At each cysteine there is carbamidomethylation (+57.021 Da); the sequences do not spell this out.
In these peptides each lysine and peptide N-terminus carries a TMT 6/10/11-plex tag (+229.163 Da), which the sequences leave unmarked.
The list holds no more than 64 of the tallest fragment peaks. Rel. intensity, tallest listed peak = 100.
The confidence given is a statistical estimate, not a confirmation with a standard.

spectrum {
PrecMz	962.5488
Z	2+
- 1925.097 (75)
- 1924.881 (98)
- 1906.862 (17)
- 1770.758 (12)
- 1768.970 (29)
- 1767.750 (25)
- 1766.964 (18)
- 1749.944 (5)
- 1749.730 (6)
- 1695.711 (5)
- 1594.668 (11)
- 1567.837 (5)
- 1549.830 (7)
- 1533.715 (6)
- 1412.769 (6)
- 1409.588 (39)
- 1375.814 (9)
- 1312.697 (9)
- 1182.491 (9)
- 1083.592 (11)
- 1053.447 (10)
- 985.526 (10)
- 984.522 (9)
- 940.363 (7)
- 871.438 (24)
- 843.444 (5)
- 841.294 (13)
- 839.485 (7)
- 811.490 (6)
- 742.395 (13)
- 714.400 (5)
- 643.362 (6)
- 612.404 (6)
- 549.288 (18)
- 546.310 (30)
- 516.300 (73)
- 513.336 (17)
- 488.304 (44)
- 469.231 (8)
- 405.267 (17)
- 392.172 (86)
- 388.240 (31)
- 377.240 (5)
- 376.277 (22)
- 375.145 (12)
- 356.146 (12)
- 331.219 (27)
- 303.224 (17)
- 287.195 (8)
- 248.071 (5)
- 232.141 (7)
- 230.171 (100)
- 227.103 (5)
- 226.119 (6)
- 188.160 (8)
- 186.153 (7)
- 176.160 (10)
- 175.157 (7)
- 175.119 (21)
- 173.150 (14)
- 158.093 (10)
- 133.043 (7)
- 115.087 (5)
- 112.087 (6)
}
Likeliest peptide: FGDYNKEVHK
Assignment confidence: 0.90
Alternative assignments: -
Cleavages seen: 5 of 9; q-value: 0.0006; Source protein: Ezrin (EZR, P15311); Location: 134-143; Protein's organism: Homo sapiens
Annotated peaks: 230.171: intact tag, 376.277: y1, 377.240: b1, 513.336: y2, 549.288: b3, 612.404: y3, 1312.697: b7, 1375.814: y7

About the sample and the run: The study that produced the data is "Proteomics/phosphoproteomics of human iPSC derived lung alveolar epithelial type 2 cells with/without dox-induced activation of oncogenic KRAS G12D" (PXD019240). In terms of species, the sample is from Homo sapiens. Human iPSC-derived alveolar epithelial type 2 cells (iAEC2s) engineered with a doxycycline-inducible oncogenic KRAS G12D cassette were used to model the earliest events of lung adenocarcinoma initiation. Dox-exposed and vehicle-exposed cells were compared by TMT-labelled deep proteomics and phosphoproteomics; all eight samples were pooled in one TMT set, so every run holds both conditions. Conditions of this sample: strain: iPSC line with NKX2-1 GFP and SFTPC tdTomato reporters; material: iPSC-derived alveolar epithelial type 2 cells; genotype: doxycycline-inducible KRAS G12D in AAVS1; extract: whole proteome; tmt mix: doxycycline vs vehicle. Cleavage enzyme: trypsin. Recorded on Q Exactive HF-X. Peaks come from MaxQuant's processed lists, in which most multiply charged fragments are given as 1+.